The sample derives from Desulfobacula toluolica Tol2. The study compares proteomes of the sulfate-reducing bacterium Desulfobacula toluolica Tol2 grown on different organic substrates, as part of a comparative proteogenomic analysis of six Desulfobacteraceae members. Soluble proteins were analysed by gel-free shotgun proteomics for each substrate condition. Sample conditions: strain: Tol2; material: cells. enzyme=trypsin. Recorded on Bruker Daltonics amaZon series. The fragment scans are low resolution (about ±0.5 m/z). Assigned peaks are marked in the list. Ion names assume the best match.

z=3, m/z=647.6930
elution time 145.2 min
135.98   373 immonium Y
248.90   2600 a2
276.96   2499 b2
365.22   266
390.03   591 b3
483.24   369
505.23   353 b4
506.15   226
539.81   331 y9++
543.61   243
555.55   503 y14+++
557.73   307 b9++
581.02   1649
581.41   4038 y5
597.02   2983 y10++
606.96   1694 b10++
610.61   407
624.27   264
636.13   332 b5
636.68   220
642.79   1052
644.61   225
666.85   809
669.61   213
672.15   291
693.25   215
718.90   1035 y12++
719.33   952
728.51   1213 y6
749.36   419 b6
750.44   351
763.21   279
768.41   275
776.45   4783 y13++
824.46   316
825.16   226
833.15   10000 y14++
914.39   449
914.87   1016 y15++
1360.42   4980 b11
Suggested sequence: IYLDMINNHVFPVIPR
Est. probability: 99%
Alternatives: none in contention
Modified residues: none; Formula: C91H141N23O22S; Bond coverage: 10 of 15; From protein: Pal: predicted phenylalanine ammonia-lyase (pal, K0N7R8); Protein positions: 127-142; Species: Desulfobacula toluolica